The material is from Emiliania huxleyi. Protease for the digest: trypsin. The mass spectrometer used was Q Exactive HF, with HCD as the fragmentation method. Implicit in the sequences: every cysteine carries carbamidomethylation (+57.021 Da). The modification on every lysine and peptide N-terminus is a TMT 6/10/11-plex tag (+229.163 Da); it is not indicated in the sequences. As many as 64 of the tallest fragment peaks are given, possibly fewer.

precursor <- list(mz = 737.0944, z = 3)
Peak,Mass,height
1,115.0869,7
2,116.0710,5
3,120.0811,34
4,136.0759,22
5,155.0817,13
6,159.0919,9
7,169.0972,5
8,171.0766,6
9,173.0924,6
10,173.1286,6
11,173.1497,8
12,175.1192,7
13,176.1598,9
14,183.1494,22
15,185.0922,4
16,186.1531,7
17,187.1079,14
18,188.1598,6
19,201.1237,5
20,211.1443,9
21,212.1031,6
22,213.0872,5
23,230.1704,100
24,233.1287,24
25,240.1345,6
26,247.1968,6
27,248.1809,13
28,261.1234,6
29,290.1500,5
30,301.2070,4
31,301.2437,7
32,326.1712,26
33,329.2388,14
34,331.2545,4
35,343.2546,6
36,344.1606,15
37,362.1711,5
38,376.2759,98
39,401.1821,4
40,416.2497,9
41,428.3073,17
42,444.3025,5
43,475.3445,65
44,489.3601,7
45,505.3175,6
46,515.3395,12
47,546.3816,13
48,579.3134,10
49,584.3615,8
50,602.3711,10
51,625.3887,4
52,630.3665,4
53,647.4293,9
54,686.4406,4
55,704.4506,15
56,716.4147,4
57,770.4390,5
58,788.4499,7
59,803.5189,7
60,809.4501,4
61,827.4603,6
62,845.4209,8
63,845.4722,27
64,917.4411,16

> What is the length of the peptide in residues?
It contains 17 residues.

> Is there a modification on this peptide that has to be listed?
No modification to report.

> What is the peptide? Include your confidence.
VVSSWGPYTSIVGTAVK [0.99]

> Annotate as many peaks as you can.
136.0759 [Y immonium]; 155.0817 [internal-GP]; 159.0919 [W immonium]; 169.0972 [internal-VS-H2O]; 173.0924 [internal-TA]; 173.1286 [internal-SI-CO]; 187.1079 [internal-VS]; 201.1237 [internal-SI]; 230.1704 [tag ion]; 233.1287 [internal-PY-CO]; 261.1234 [internal-PY]; 301.2437 [a1]; 329.2388 [b1]; 344.1606 [internal-PYT-H2O]; 362.1711 [internal-PYT]; 376.2759 [y1]; 428.3073 [b2]; 475.3445 [y2]; 515.3395 [b3]; 546.3816 [y3]; 584.3615 [b4-H2O]; 602.3711 [b4]; 647.4293 [y4]; 686.4406 [y5-H2O]; 704.4506 [y5]; 770.4390 [b5-H2O]; 788.4499 [b5]; 803.5189 [y6]; 827.4603 [b6-H2O]; 845.4722 [b6]

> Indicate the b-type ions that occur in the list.
b1, b2, b3, b4, b5 and b6.

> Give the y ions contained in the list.
y1, y2, y3, y4, y5 and y6.

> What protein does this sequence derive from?
EF-hand domain-containing protein (EMIHUDRAFT_458132, R1ENV8), residues 575 to 591; the same sequence is also encoded elsewhere (other genes: 1).